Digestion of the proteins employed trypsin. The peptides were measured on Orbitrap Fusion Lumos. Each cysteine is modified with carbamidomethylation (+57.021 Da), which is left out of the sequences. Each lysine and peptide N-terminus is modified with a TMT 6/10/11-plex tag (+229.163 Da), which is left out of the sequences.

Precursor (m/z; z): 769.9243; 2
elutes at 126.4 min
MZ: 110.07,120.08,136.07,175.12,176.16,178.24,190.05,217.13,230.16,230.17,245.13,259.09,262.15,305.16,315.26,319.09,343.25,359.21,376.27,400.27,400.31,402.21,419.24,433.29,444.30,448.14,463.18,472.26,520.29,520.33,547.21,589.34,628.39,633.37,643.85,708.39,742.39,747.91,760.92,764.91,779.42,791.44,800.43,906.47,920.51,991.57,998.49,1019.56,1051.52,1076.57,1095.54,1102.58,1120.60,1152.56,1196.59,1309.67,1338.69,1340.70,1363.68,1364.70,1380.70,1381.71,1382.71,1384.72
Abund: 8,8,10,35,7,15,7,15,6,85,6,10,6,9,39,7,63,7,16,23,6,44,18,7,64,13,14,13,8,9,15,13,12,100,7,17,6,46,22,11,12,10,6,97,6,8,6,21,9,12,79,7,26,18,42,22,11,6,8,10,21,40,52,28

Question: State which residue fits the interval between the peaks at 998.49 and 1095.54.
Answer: Peak-to-peak difference 97.05; matches proline (P), residue mass 97.05.

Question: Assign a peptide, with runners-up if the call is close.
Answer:
  LTPSYDLTPFR, firm

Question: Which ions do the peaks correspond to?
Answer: y1 at 175.12, y3 at 419.24, y4 at 520.29, y5 at 633.37, y8 at 998.49, y9 at 1095.54, y10 at 1196.59, b1 at 343.25, b2 at 444.30, b4 at 628.39, b5 at 791.44, b6 at 906.47, b7 at 1019.56, b8 at 1120.60, y2-17 at 305.16, y3-17 at 402.21, b8-18 at 1102.58, a1 at 315.26, parent-18^2 at 760.92, internal PF-28 at 217.13, internal PF at 245.13, internal PSYD at 463.18, F immonium at 120.08, Y immonium at 136.07, intact tag at 230.17